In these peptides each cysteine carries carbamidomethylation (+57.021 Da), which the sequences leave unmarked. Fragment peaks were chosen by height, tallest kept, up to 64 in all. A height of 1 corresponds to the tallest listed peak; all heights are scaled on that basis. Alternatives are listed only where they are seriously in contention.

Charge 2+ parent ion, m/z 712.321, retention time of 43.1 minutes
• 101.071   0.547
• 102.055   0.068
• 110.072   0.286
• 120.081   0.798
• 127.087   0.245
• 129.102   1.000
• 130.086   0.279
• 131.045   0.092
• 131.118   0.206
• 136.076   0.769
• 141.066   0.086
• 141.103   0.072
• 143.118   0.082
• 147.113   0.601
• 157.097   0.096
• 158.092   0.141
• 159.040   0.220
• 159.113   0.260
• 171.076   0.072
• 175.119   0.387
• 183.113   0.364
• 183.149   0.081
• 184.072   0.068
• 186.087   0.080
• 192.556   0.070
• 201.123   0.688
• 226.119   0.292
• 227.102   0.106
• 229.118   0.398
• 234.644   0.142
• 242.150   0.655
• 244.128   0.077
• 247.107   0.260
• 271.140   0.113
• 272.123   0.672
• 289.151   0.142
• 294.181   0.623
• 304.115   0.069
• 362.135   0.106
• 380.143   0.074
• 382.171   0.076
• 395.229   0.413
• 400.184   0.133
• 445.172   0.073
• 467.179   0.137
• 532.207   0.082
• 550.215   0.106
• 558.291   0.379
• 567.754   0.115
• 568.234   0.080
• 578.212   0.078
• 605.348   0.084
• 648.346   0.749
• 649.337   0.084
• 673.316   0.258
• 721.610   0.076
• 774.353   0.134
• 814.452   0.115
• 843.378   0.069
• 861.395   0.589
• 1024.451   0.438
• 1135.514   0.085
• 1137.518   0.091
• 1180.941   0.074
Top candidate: [Carbamyl]-DLQYSTDYTFK [firm, 99%]
Modified residues: carbamylation on the N-terminus
Chemical formula: C64H90N14O23
Theoretical neutral mass: 1422.6303 Da
Bond coverage: 9 of 10
Taxon: Homo sapiens
What each peak is: [(129.102, "y1-H2O"), (120.081, "Imm-F"), (136.076, "Imm-Y"), (272.123, "b2"), (242.150, "internal-LQ"), (294.181, "y2"), (147.113, "y1"), (861.395, "y7"), (101.071, "Imm-Q"), (1024.451, "y8"), (395.229, "y3"), (558.291, "y4"), (130.086, "y1-NH3"), (673.316, "y5"), (159.040, "b1"), (467.179, "internal-YSTD"), (400.184, "b3"), (567.754, "y9-H2O^2"), (362.135, "internal-TDY-H2O"), (131.045, "a1"), (244.128, "a2"), (382.171, "b3-H2O"), (380.143, "internal-TDY"), (843.378, "y7-H2O"), (304.115, "internal-STD")]

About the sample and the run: Source organism: Homo sapiens. Sample conditions: material: lung tissue; clinical group: lung squamous cell carcinoma tumor; method: label-free LC-MS/MS, Q Exactive, basic reversed-phase fractionation; fraction: bRPLC fraction 09. Digestion was done with trypsin. Fragment ions were generated by HCD.